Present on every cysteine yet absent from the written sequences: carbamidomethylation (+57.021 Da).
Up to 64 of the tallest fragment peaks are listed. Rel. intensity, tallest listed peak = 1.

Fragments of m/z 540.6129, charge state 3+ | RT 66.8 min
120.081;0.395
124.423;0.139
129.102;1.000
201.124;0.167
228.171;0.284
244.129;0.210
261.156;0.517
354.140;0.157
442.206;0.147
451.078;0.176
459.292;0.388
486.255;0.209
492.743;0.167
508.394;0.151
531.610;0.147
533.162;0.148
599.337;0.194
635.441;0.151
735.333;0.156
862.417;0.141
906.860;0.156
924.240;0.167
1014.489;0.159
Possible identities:
  DKIEIEGNDFVVKN [fairly high]
Formula: C71H114N18O25; Precursor mass error: -2.1 ppm; Protein match: ARL14 effector protein isoform X1 (LOC113501780, A0A7E5WDQ5); Neutral mass: 1618.817 Da; Order not fixed by the main ion series: D1-K2, I3-E4, E6-F10, K13-N14
Fragment matches:
120.081;0.395 "imm F"
124.423;0.139 "none"
129.102;1.000 "none"
201.124;0.167 "none"
228.171;0.284 "none"
244.129;0.210 "b(2)"
261.156;0.517 "y(2)"
354.140;0.157 "none"
442.206;0.147 "none"
451.078;0.176 "none"
459.292;0.388 "y(4)"
486.255;0.209 "b(4)"
492.743;0.167 "none"
508.394;0.151 "none"
531.610;0.147 "none"
533.162;0.148 "none"
599.337;0.194 "b(5)"
635.441;0.151 "none"
735.333;0.156 "none"
862.417;0.141 "none"
906.860;0.156 "none"
924.240;0.167 "none"
1014.489;0.159 "none"

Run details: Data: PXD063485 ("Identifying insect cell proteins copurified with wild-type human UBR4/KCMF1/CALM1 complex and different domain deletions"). Sample species: Trichoplusia ni. Sample conditions: strain: High Five cells; material: purified recombinant human UBR4/KCMF1/CALM1 complex with copurified insect proteins; extract: HisTrap affinity and size-exclusion purification. The digestion used Asp-N. Instrument: Orbitrap Exploris 480, HCD.